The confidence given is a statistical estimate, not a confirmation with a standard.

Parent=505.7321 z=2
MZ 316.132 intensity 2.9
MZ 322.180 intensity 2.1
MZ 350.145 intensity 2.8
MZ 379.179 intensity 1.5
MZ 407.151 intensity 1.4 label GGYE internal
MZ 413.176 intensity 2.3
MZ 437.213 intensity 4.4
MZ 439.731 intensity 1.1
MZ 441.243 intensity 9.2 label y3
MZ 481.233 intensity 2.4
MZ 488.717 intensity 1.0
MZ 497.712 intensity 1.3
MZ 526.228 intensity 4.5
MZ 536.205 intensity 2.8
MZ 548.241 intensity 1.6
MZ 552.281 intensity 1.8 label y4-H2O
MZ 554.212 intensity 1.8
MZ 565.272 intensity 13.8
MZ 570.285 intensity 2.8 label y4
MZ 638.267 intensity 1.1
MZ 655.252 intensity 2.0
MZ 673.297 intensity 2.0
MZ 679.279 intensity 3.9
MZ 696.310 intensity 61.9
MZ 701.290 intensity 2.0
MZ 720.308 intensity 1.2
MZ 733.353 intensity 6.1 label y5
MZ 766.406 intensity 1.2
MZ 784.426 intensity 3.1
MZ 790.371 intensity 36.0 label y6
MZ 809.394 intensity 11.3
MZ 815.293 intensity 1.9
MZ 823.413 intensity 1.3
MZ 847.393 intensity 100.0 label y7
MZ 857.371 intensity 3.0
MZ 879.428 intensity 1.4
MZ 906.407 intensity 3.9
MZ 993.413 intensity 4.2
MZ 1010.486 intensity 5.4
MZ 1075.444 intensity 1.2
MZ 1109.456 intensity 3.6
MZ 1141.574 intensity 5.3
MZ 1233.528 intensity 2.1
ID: YGGYEFFK (very high, 99%)
Chemical formula: C51H63N9O13
Calculated monoisotopic mass: 1009.4545 Da
Precursor mass error: -4.8 ppm
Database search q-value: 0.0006
Measured neutral mass: 1009.450 Da
Stretches of unproven order: F6-K8
Another precursor seems to contribute: DSIMQDFR [z=2] - 437.213 y3, 565.272 y4, 696.310 y5, 809.394 y6

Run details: Sample source (organism): Periconia digitata. Experimental condition: strain: Y3 (CNCM I-4278); material: mycelium. Proteins were subjected to digestion with trypsin. Instrument of acquisition: timsTOF Pro.